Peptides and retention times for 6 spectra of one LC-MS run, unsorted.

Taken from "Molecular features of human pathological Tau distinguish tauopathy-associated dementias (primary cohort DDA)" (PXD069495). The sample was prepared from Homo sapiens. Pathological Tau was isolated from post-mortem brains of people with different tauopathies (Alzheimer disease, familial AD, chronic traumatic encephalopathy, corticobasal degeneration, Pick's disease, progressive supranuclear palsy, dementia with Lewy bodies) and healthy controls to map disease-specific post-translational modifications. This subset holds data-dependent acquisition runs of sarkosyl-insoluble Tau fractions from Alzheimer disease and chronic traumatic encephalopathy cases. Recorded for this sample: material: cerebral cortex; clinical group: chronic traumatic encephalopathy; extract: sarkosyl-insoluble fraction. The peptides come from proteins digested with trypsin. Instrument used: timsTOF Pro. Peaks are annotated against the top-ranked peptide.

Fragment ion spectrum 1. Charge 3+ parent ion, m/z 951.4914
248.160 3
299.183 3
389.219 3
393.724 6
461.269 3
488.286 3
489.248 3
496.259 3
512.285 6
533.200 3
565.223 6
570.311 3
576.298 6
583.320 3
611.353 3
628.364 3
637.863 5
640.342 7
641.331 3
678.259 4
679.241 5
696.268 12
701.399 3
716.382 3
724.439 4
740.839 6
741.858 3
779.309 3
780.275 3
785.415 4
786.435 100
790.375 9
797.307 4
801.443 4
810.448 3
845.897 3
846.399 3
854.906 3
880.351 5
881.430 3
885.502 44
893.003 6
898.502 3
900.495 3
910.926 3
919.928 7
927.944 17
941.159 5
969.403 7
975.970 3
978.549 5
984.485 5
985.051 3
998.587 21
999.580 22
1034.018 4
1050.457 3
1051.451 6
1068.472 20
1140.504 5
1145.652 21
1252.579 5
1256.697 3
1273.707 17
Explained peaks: y2 248.160; y5 461.269; y6 576.298; y8 786.435; y8^2 393.724; y9 885.502; y10 998.587; y11 1145.652; y12 1273.707; y17^2 893.003; b5 565.223; b6 696.268; b7 797.307; b9 969.403; b10 1068.472; b12 1252.579; y12-17 1256.697; y12-18^2 628.364; b6-18 678.259; b6-17 679.241; b7-18 779.309; b7-17 780.275; b8-18 880.351; b10-18 1050.457; b10-17 1051.451; int QFL 389.219; int VQFL 488.286; int NVQF 489.248
Proposed peptides:
1. YNTDAMTTAVALNNVQFLVPIDGGVTK, near certain, 99%
Eluted at 96.8 min

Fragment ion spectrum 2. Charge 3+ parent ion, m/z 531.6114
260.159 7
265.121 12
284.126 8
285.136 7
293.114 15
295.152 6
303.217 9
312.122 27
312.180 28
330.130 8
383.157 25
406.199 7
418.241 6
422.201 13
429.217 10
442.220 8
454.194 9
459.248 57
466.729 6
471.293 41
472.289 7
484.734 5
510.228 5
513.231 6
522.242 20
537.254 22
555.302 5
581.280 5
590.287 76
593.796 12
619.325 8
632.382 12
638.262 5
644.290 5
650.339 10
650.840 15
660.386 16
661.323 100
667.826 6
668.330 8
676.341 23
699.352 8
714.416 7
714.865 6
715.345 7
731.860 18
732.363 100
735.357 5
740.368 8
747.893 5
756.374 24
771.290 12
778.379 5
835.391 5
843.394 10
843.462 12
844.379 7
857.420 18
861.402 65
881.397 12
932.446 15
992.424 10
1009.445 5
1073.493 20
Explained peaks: y4 471.293; y6 714.416; y7 843.462; y10^2 619.325; y11^2 676.341; y12^2 740.368; y11-17^2 667.826; y12-17^2 731.860; b6-18 732.363; b7-18 861.402; b12-18^2 714.865; b12-17^2 715.345; int HEKD 510.228; y11-17^2 iso1 668.330
Proposed peptides:
1. LQNWAHEKDPQVK, near certain, 99%
Another precursor seems to contribute: EAEAAMFHR (2+, m/z 531.25): y2 312.180; b3 330.130; y3 459.248; y4 590.287; y5 661.323; y8 932.446
Eluted at 19.5 min

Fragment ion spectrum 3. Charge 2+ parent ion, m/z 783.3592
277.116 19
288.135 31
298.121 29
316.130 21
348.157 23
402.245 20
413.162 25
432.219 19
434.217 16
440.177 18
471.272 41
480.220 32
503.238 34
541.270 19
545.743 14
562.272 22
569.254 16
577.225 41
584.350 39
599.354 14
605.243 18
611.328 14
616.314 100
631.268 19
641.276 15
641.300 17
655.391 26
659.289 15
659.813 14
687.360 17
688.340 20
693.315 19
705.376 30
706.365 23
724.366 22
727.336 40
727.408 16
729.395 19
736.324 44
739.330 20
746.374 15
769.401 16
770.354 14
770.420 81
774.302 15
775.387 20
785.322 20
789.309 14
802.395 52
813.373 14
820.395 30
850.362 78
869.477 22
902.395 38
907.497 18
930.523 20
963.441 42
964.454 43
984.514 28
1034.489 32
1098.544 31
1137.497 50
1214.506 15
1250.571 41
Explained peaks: y3 434.217; y4 562.272; y5 736.324; y6 850.362; y7 963.441; y8 1137.497; y8^2 569.254; y9 1250.571; b2 316.130; b2-18 298.121; b6-17 813.373; a2 288.135
Proposed peptides:
1. EWLC[Propionamide]LNC[Propionamide]QMQR, near certain, 99%
Eluted at 59.8 min

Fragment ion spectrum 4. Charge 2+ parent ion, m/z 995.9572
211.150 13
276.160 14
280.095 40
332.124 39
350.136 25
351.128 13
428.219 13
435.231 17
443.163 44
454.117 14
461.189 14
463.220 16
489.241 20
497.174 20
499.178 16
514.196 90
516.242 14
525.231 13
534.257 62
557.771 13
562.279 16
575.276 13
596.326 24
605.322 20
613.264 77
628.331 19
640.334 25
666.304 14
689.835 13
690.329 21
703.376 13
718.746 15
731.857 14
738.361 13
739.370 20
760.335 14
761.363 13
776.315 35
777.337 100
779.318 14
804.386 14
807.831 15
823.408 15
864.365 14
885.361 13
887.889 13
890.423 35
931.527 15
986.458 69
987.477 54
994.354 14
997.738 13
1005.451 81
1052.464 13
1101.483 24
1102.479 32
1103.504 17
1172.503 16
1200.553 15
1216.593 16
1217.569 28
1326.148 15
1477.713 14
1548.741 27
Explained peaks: y2 280.095; y3 443.163; y4 514.196; y5 613.264; y6 776.315; y8 986.458; y9 1101.483; b3 350.136; b4 463.220; b5 534.257; b7 777.337; b8 890.423; b9 1005.451; b13 1477.713; b14 1548.741; y4-17 497.174; b3-18 332.124; b5-18 516.242; y9 iso1 1102.479
Proposed peptides:
1. DSFLADQLDPIYVAYNM[Oxidation], near certain, 99%
Eluted at 98.4 min

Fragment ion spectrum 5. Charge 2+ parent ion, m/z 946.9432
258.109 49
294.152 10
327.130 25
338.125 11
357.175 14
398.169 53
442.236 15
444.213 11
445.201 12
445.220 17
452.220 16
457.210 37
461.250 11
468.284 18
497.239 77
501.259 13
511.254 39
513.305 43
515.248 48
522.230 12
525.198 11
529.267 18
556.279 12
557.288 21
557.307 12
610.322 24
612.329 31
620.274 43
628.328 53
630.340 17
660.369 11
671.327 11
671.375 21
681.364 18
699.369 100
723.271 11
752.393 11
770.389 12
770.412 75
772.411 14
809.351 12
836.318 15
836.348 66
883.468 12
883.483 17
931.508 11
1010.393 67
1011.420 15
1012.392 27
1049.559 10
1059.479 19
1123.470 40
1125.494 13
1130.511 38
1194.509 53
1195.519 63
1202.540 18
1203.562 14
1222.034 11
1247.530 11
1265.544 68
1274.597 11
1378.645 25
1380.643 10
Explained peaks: y2 294.152; y3 457.210; y4 620.274; y6 836.348; y7 1010.393; y8 1123.470; y9 1194.509; y10 1265.544; y11 1378.645; b3 258.109; b4 357.175; b5 444.213; b6 515.248; b7 628.328; b8 699.369; b9 770.412; b10 883.483; y4-64 556.279; y8-64 1059.479; y9-64 1130.511; y10-18 1247.530; b6-18 497.239; b7-18 610.322; b8-18 681.364; b9-18 752.393; a8 671.375; y9 iso1 1195.519
Proposed peptides:
1. DAAVSALAALC[Propionamide]SEYYM[Oxidation]K, near certain, 99%
Eluted at 82.5 min

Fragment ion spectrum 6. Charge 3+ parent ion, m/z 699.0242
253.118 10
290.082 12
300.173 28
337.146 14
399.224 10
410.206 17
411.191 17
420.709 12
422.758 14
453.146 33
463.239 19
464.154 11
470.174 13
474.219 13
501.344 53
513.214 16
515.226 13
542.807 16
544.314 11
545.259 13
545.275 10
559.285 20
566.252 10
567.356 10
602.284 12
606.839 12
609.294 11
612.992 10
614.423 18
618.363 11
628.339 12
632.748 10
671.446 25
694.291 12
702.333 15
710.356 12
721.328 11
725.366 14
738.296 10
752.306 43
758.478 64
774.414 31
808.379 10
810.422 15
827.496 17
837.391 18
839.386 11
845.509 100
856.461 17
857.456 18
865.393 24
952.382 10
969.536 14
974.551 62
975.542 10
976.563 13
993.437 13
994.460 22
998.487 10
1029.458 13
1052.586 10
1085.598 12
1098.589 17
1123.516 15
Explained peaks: y5 501.344; y6 614.423; y7 671.446; y8 758.478; y9 845.509; y10 974.551; b2 300.173; b3 463.239; b5 752.306; b6 865.393; y9-18 827.496; y11-18^2 542.807; y12-18^2 606.839; int C[Propionamide]D 290.082; int YC[Propionamide]D 453.146
Proposed peptides:
1. LWYC[Propionamide]DLQQESSGIAGILK, near certain, 99%
Eluted at 91.7 min